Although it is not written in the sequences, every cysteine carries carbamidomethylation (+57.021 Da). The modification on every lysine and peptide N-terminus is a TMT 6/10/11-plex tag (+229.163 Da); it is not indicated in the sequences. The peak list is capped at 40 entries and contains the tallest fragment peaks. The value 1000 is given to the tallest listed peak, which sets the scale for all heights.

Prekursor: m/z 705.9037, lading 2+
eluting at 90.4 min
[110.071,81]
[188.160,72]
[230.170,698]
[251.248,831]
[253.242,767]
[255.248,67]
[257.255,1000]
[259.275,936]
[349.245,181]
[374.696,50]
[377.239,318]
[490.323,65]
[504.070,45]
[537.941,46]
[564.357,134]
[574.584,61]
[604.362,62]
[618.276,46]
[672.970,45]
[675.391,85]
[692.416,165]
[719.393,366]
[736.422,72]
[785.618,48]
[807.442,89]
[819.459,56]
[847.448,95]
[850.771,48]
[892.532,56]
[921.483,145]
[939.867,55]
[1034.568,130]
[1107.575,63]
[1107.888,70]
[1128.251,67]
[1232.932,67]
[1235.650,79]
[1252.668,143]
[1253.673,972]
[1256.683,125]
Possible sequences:
  FINDQTSK: confident
Molecular formula: C57[13C]8H105N13[15N]2O19 | Monoisotopic mass: 1409.7920 Da | Precursor error: +0.6 ppm | Matched intensity: 30% | Cleavages seen: 5 of 7 | Stretches of unproven order: T6-K8
Assignments:
- 230.17: intact tag
- 349.25: a1+
- 377.24: b1+
- 490.32: b2+
- 564.36: y3+
- 604.36: b3+
- 675.39: y4-NH3+
- 692.42: y4+
- 719.39: b4+
- 807.44: y5+
- 819.46: a5+
- 847.45: b5+
- 921.48: y6+
- 1034.57: y7+

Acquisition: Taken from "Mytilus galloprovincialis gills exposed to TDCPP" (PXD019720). Organism(s): Mytilus galloprovincialis. Gill proteins extracted in urea/thiourea/CHAPS, pooled (4 gills), acetone-precipitated, reduced, alkylated, trypsin-digested, TMT6plex-labelled, high-pH reversed-phase fractionated (8 fractions); nanoLC-MS/MS on an LTQ Orbitrap Elite. Conditions of this sample: run type: fraction series; material: gills; mixed conditions: control, solvent control (acetone) and TDCPP 10 µg/L at 7 and 28 days; extract: high pH reversed-phase peptide fraction; fraction: fraction 5. Protein digestion was performed with trypsin. The instrument in this experiment was LTQ Orbitrap Elite.